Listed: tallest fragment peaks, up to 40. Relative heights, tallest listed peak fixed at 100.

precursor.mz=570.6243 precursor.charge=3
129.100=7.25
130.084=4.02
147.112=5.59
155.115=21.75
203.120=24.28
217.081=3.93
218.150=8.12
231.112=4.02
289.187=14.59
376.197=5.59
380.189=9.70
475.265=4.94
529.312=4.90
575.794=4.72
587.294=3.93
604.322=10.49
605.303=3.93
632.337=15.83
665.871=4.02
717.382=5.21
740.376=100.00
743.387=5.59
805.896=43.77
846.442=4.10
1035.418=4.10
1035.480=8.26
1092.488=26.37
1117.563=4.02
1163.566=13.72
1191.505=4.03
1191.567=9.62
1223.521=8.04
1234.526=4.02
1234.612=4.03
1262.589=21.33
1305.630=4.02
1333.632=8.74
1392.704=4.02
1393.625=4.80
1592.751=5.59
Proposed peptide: VMSEIREQYEGVAAK
Confidence in the match: 99%
Close rivals: n/a
Modifications: none
Monoisotopic mass: 1708.8454 Da
Error: +3.3 ppm
Cleavages seen: 8 of 14
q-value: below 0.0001
Order not shown by the fragments: R6-V12
Fragment ions: 147.112 y1 | 218.150 y2 | 289.187 y3 | 575.794 y10^2+ | 632.337 y11^2+ | 1392.704 y12 | 740.376 y13^2+ | 805.896 y14^2+ | 231.112 b2 | 130.084 y1-NH3 | 1592.751 y14-H2O | 203.120 a2 | 217.081 SE internal

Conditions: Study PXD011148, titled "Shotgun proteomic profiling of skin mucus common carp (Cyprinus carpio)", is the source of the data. The biological material was derived from Cyprinus carpio. The sample: material: skin mucus; treatment: Ichthyophthirius multifiliis exposure by cohabitation; time: 1 day post-exposure; group: exposed 1 day. Digestion of the proteins employed trypsin. The data come from TripleTOF 5600.